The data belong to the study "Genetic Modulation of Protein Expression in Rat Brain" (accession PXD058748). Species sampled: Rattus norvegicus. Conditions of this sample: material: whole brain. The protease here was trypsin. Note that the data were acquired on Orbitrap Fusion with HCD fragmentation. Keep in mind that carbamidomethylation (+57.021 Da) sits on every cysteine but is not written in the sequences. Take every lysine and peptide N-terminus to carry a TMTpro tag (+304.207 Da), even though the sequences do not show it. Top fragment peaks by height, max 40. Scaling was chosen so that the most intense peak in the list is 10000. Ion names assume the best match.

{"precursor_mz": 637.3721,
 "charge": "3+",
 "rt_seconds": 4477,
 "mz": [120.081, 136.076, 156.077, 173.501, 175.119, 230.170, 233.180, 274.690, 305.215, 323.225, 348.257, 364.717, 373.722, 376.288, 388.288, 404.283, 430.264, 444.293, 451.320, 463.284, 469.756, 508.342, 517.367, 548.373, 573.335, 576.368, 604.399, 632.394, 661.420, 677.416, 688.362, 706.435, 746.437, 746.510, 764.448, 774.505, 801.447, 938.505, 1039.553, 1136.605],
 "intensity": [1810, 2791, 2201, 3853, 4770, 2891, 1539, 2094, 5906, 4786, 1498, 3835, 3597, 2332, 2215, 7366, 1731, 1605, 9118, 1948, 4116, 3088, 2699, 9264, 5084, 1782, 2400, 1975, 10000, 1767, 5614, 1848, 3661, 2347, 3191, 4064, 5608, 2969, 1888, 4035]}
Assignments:
451.320	y1 +K
548.373	y2 +P
274.690	y2²⁺
463.284	b2 +GT
576.368	b3 +I
677.416	b4 +T
764.448	b5 +S
746.437	b5-H2O
305.215	cleaved tag
First choice: GTITSIAALDDPK - confident, 98%
Mods: only the fixed ones
Calculated monoisotopic mass: 1909.1017 Da
Precursor mass error: -3.8 ppm
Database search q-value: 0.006
Source protein: Endoglin (Eng, A0ABK0LGP3)
Location: 302-314